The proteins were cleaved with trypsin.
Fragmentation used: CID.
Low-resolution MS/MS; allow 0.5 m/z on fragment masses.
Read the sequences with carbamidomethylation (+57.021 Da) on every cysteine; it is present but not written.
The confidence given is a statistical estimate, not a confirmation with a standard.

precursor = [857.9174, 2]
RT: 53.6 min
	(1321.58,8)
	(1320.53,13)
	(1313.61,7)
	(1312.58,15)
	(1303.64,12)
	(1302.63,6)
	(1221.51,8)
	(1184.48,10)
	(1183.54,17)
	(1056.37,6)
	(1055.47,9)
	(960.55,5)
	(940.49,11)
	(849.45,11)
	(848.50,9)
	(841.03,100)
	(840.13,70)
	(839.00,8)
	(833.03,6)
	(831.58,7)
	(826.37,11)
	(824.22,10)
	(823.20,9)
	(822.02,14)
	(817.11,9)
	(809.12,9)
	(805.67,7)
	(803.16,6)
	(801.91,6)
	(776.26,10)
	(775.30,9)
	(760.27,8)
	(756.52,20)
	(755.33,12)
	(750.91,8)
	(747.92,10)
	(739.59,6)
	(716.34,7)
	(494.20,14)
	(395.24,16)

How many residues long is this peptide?
Residue count: 15.

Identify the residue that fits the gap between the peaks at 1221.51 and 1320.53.
The residue mass of valine (V) is 99.07, which matches the gap of 99.02.

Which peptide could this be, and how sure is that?
TTSLEQDNANFVFTK - 99%

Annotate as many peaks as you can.
395.24 (y3), 494.20 (y4), 747.92 (y13-H2O 2+), 755.33 (y6), 775.30 (b7), 826.37 (y7), 940.49 (y8), 960.55 (b9), 1055.47 (y9), 1183.54 (y10), 1184.48 (y10 isotope), 1221.51 (b11), 1302.63 (b12-H2O), 1303.64 (b12-NH3), 1312.58 (y11), 1313.61 (y11 isotope), 1320.53 (b12), 1321.58 (b12 isotope)

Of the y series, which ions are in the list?
y3, y4, y6, y7, y8, y9, y10 and y11.

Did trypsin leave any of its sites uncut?
It has none.